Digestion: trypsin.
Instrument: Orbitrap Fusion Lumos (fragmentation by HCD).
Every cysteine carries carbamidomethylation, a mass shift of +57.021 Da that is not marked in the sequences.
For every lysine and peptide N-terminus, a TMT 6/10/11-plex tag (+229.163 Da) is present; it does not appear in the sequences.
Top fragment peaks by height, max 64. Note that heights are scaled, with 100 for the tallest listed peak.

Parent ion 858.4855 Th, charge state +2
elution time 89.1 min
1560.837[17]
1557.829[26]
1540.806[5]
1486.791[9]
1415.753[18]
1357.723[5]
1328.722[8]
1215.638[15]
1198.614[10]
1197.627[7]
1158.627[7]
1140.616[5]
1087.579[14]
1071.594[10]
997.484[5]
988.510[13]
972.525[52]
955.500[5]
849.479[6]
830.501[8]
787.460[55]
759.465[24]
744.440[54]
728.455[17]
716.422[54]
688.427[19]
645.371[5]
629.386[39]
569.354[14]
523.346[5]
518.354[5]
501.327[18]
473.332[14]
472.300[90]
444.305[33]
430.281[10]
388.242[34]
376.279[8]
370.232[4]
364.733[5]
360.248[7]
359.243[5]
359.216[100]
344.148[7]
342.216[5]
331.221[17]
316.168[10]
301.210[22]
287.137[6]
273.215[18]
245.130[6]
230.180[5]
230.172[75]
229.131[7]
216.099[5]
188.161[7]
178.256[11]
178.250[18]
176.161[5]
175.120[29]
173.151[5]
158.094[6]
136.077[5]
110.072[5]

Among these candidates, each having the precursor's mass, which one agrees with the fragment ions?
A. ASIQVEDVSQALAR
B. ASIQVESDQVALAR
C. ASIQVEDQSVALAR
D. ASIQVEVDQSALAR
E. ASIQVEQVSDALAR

ASIQVEDVSQALAR, labeled A.

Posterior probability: 99%
Peak assignments: tag ion = 230.172; y7 = 744.440; b7 = 972.525; b4 = 629.386; b2 = 388.242; y1 = 175.120; b1 = 301.210; b3 = 501.327; y13 = 1415.753; a1 = 273.215; b5 = 728.455; y11 = 1215.638; y10 = 1087.579; a3 = 473.332; y9 = 988.510; y11-NH3 = 1198.614; y4 = 430.281; b8 = 1071.594; y12 = 1328.722; y11-H2O = 1197.627; int. VED = 344.148; b9 = 1158.627; a2 = 360.248; y2-NH3 = 229.131; precursor-H2O^2 = 849.479; int. SQA = 287.137; y1-NH3 = 158.094; int. SQ = 216.099; b11 = 1357.723; y3-NH3 = 342.216; y6 = 645.371; y3 = 359.243; b9-H2O = 1140.616; b7-NH3 = 955.500; b2-H2O = 370.232